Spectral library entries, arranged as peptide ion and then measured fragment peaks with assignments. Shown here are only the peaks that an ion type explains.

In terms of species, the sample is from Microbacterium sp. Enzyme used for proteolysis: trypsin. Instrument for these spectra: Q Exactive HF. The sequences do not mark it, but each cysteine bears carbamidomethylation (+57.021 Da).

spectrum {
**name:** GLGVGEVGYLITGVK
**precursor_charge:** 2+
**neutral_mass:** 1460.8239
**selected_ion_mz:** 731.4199
mz	Relative intensity	Annotation
129.10	86.8	y(1)-H2O
130.09	3.8	y(1)-NH3
136.08	27.4	imm Y
143.12	48.0	a(2)
147.11	12.8	y(1)
157.10	18.8	internal GV
171.11	49.2	b(2)
187.07	11.4	internal GE
199.18	12.1	internal LI-CO
214.12	7.9	internal GVG
227.18	3.8	internal LI
228.13	78.3	b(3)
286.14	11.9	internal VGE
299.21	40.2	a(4)
303.20	10.6	y(3)
327.20	9.8	b(4)
334.18	7.5	internal GYL
343.16	8.3	internal GVGE
404.25	33.6	y(4)
485.27	4.0	a(6)
495.25	8.6	b(6)-H2O
513.27	7.6	b(6)
517.34	13.3	y(5)
630.42	11.8	y(6)
793.48	10.7	y(7)
850.50	65.9	y(8)
949.57	40.7	y(9)
1078.61	15.9	y(10)
1117.62	6.0	y(11)-H2O
1135.64	100.0	y(11)
1291.72	10.4	y(13)
}
Posterior probability: 0.99

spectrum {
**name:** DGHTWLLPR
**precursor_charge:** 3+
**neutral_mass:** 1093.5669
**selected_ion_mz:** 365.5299
mz	Relative intensity	Annotation
86.10	100.0	imm L/I
88.04	2.6	a(1)
110.07	9.2	imm H
112.09	3.3	imm R-NH3
159.09	2.6	imm W
175.12	43.1	y(1)
239.11	3.1	internal HT
254.16	2.7	y(2)-H2O
255.15	11.7	y(2)-NH3
272.17	67.3	y(2)
310.11	4.2	b(3)
385.26	20.5	y(3)
393.15	2.9	b(4)-H2O
411.16	9.1	b(4)
498.34	8.6	y(4)
569.24	3.8	a(5)
597.24	4.7	b(5)
692.32	3.7	b(6)-H2O
710.32	3.9	b(6)
}
Posterior probability: 0.99